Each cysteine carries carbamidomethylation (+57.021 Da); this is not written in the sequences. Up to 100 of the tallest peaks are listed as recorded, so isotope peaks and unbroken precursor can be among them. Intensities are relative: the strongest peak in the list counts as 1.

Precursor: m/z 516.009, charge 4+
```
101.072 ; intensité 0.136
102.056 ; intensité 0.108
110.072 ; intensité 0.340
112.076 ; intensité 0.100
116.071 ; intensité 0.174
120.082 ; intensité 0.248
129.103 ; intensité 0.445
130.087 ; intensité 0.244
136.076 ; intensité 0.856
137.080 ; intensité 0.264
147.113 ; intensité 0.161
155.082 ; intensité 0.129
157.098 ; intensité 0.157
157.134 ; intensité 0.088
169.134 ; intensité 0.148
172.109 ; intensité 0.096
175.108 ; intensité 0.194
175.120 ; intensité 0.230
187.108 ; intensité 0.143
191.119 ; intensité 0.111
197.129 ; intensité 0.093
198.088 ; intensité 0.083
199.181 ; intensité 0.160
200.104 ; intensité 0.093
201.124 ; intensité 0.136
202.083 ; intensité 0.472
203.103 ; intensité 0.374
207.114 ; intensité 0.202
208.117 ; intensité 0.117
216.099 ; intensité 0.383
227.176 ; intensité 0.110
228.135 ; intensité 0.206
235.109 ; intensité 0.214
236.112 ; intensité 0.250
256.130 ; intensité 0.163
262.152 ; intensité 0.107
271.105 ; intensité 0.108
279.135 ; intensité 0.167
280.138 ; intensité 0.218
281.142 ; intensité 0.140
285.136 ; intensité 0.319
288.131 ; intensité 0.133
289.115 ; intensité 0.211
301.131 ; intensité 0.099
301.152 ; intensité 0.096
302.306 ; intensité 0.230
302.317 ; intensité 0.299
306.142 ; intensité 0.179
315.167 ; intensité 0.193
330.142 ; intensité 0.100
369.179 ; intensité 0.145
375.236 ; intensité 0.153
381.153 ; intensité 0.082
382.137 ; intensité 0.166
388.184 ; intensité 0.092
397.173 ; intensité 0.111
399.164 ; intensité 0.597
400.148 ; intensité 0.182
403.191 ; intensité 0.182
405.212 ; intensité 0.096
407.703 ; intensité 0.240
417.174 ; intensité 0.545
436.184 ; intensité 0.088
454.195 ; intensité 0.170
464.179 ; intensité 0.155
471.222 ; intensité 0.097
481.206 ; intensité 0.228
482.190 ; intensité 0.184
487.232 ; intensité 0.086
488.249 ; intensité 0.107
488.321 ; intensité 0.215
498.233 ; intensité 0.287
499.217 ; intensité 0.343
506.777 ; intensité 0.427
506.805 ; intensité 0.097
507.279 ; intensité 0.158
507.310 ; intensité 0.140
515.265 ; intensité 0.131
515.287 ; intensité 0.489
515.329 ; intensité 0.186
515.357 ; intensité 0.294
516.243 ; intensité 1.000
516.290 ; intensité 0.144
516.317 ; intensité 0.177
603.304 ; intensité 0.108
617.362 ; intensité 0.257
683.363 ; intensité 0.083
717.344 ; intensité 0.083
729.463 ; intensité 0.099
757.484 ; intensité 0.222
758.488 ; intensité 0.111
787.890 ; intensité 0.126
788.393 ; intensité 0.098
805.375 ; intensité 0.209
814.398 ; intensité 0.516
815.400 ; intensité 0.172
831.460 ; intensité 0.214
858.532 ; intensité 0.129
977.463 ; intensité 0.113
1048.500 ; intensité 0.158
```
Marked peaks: 175.120 y(1), 603.304 y(4), 717.344 y(5), 814.398 y(6), 407.703 y(6)++, 977.463 y(7), 1048.500 y(8), 787.890 y(14)++, 203.103 b(2), 487.232 b(4), 175.108 a(2), 101.072 immonium Q, 110.072 immonium H, 120.082 immonium F, 136.076 immonium Y, 788.393 y(14)++ isotope, 815.400 y(6) isotope
Peptide matches:
#1 TTFHPVGSSVAYPNHYQR (prob. 99%)
Modifications: none | Chemical formula: C93H133N27O27 | Calculated mass: 2059.9864 Da | Bond coverage: 8 of 17 | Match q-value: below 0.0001

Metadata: In terms of species, the sample is from Bos taurus. The sample: material: in vitro matured oocytes (pool of 200). The peptides result from digestion with trypsin. Tandem mass spectra were obtained on Q Exactive.